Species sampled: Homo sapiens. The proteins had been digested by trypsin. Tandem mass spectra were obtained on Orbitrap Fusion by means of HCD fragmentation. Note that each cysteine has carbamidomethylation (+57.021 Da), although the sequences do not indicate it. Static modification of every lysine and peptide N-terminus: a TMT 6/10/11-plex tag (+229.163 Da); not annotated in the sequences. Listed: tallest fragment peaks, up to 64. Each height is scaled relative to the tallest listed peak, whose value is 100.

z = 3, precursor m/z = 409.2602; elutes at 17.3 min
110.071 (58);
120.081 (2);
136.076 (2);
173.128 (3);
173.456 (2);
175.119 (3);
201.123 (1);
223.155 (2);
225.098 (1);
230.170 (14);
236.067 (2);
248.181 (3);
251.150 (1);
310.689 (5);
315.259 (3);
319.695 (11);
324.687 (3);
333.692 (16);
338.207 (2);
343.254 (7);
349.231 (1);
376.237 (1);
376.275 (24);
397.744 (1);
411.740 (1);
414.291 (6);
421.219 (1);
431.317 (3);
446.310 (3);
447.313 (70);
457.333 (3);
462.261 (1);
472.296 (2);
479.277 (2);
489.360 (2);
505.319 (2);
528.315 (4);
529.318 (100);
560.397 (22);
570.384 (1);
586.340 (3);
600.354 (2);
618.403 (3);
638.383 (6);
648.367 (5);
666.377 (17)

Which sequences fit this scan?
1) LADHLAK: confident, 99%

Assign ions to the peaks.
mz,ion
376.28,y1
447.31,y2
560.40,y3
349.23,y4^2
343.25,b1
414.29,b2
529.32,b3
666.38,b4
333.69,b4^2
397.74,y5-H2O^2
648.37,b4-H2O
324.69,b4-H2O^2
315.26,a1
638.38,a4
223.16,int. HL-CO
251.15,int. HL
110.07,imm H
230.17,tag ion

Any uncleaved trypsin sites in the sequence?
Missed cleavages: none.

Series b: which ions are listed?
b1, b2, b3 and b4.